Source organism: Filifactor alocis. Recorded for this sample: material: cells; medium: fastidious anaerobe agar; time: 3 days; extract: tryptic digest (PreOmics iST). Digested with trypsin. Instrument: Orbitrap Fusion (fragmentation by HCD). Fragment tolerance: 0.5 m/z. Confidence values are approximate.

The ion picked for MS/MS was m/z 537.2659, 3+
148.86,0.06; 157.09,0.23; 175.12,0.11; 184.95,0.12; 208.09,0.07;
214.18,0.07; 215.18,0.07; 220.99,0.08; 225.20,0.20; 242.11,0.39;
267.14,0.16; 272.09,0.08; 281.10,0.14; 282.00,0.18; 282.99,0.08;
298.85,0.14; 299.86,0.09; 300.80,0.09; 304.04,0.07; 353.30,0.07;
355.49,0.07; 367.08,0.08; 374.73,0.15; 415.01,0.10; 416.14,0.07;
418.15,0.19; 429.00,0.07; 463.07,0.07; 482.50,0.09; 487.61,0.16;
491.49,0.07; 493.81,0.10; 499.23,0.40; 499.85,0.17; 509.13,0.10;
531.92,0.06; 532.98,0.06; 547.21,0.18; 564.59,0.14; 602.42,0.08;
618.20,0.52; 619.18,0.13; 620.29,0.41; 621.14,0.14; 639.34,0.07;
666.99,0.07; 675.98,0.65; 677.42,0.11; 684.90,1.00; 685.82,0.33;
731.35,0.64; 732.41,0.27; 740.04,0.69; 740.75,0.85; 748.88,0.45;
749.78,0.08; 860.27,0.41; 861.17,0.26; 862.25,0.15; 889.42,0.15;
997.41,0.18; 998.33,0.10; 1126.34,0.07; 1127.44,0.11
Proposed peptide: LQELEHELAENER
Confidence in the match: 99%
Mods: none
Chemical formula: C67H108N20O26
Calculated monoisotopic mass: 1608.7744 Da
Precursor error: +0.9 ppm
Share of listed intensity explained: 48%
Cleavages seen: 12 of 12
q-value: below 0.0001
Protein: Chaperone protein ClpB (clpB, D6GPV1)
Location: 506-518
Species: Filifactor alocis
Peak identities: 684.90 -> y11 2+, 731.35 -> y6, 618.20 -> y5, 748.88 -> y12 2+, 620.29 -> y10 2+, 860.27 -> y7, 499.23 -> y8 2+, 242.11 -> b2, 732.41 -> y6 M+1, 861.17 -> y7 M+1, 157.09 -> y1-H2O, 418.15 -> y3, 547.21 -> y4, 997.41 -> y8, 619.18 -> y5 M+1, 175.12 -> y1, 998.33 -> y8 M+1, 214.18 -> a2, 304.04 -> y2, 1126.34 -> y9